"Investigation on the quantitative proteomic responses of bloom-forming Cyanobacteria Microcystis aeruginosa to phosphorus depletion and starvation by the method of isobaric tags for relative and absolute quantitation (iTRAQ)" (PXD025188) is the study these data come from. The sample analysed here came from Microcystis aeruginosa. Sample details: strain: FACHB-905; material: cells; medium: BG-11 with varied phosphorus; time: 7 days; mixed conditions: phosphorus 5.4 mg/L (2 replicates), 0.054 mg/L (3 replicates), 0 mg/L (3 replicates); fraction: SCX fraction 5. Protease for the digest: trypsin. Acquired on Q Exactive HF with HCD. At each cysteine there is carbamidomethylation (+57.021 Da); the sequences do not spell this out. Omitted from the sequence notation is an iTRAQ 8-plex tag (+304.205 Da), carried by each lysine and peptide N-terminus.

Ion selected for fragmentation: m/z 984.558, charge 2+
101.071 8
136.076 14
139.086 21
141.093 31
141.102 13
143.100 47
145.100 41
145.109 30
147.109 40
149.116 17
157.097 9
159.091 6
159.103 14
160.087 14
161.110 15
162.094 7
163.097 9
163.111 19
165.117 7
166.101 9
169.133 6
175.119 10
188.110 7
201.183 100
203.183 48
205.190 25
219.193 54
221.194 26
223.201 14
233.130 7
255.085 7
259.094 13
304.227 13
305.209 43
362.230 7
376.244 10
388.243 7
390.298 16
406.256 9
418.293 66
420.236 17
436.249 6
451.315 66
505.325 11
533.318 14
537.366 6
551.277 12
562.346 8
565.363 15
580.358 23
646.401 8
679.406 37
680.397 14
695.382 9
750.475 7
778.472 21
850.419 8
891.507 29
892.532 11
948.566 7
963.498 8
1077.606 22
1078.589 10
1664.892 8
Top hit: IFNVLGEPVDEK, 90%
PTMs: only the fixed ones | Chemical formula: C76[13C]14H146N20[15N]2O26 | Monoisotopic mass: 1967.1189 Da | Backbone bonds with an ion: 9 of 11 | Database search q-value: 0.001 | Source protein: ATP synthase subunit beta (atpD, B0JFM7) | Location: 99-110 | Species: Microcystis aeruginosa | Precursor neutral mass: 1967.101 Da | Stretches of unproven order: L5-G6, P8-V9
Explained peaks: 451.32 (y1); 418.29 (b1); 305.21 (intact tag); 679.41 (b3); 891.51 (y5); 580.36 (y2); 1077.61 (b7); 778.47 (b4); 390.30 (a1); 565.36 (b2); 695.38 (y3); 562.35 (y2-H2O); 948.57 (b6); 750.48 (a4); 537.37 (a2)